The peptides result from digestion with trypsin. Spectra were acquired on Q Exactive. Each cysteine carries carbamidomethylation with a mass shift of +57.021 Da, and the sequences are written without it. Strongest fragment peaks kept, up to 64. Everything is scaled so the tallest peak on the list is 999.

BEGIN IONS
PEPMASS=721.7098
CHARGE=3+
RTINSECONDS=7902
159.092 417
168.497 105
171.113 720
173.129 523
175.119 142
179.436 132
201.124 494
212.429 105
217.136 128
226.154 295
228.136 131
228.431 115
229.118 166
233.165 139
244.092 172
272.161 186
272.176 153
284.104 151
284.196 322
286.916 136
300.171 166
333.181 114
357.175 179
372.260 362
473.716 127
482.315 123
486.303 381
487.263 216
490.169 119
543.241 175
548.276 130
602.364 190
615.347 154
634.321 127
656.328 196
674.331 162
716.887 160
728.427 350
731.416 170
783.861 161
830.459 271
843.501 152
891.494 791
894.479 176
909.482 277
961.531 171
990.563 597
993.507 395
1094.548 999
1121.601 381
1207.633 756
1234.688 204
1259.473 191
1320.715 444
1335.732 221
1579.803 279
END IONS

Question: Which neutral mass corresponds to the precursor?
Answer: 2162.108 Da, calculated as (m/z − 1.00728) × 3.

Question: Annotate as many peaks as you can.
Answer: 891.494 = y7, 171.113 = b2, 990.563 = y8, 159.092 = immonium W, 1121.601 = y9, 486.303 = y4, 372.260 = y3, 728.427 = y6, 284.196 = b3, 1579.803 = y13, 1335.732 = y11, 1234.688 = y10, 357.175 = int. LEN, 615.347 = y5

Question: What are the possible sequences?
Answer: GIIWNEDTLMVYLENPKK (0.99)
Probable co-eluting peptide: GILSGTSDLLLTFDEAEVRK [z=3] - 602.364 = y5, 1094.548 = y9, 1207.633 = y10, 1320.715 = y11